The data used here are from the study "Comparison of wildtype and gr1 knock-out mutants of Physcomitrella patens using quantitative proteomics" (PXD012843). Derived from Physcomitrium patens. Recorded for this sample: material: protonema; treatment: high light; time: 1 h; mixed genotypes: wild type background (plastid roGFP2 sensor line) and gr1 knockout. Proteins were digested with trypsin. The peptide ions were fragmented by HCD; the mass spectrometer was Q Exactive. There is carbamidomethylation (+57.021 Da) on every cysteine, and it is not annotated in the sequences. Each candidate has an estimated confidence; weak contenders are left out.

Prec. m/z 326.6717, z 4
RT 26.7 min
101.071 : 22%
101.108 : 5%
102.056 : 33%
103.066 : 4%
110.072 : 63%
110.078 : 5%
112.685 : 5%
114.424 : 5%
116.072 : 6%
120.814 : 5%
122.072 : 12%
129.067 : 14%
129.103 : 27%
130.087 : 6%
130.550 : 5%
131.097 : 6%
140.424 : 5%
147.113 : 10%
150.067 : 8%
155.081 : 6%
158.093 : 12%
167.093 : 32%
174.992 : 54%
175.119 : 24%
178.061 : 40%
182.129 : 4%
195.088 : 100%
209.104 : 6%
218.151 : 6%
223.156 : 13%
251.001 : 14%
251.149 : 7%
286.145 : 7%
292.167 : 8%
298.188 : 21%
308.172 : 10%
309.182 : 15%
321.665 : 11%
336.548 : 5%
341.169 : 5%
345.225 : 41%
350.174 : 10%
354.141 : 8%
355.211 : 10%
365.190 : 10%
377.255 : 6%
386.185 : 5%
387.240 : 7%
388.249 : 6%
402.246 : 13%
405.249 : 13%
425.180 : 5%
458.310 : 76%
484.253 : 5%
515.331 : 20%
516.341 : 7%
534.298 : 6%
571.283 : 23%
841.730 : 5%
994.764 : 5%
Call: KYIEAGASEHAK (confidence 99%)
Modified residues: none
Precursor mass error: +0.7 ppm
Explained intensity: 29%
Bonds covered: 10 of 11
Observed mass: 1302.658 Da
Annotated peaks: 147.113 y(1) +K, 218.151 y(2) +A, 355.211 y(3) +H, 484.253 y(4) +E, 571.283 y(5) +S, 286.145 y(5)++, 321.665 y(6)++ +A, 350.174 y(7)++ +G, 292.167 b(2) +KY, 405.249 b(3) +I, 534.298 b(4) +E, 129.103 y(1)-H2O, 130.087 y(1)-NH3, 341.169 y(7)-H2O++, 387.240 b(3)-H2O, 101.108 a(1), 377.255 a(3), 354.141 internal SEH, 425.180 internal ASEH, 102.056 imm E, 110.072 imm H